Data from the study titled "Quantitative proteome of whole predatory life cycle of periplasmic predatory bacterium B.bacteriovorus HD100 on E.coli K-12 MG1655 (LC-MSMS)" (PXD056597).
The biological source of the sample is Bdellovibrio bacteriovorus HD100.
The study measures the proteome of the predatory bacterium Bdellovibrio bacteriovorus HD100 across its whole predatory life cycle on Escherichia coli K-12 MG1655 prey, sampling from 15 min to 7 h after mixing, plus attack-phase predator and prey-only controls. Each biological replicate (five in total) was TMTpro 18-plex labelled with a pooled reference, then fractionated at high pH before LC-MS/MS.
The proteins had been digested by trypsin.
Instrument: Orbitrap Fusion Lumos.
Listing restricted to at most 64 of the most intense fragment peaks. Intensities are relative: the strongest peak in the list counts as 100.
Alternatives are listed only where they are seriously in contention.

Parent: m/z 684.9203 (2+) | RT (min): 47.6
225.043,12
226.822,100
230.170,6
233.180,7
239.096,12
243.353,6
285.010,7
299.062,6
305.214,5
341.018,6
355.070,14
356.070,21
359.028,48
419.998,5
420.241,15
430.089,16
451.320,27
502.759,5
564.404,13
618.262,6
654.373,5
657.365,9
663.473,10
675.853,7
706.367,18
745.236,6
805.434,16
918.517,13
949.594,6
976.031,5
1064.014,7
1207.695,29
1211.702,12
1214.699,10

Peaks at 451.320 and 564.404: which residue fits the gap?
They sit 113.084 apart, and that matches leucine or isoleucine (L/I) (residue mass 113.084).

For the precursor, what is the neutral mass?
1367.826 Da. Working: subtract the proton mass 1.00728 from the m/z, then multiply by 2.

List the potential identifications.
1. (tmtpro)-DSAQVIK(tmtpro): 90%

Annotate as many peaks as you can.
y1 451.320, y2 564.404, y3 663.473, y6 949.594, b1 420.241, b4 706.367, b5 805.434, b6 918.517, tag ion 305.214

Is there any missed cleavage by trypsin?
Missed cleavages: none.

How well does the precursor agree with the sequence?
Error in ppm: -0.7 (calculated m/z 684.9208).

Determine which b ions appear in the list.
b1, b4, b5 and b6.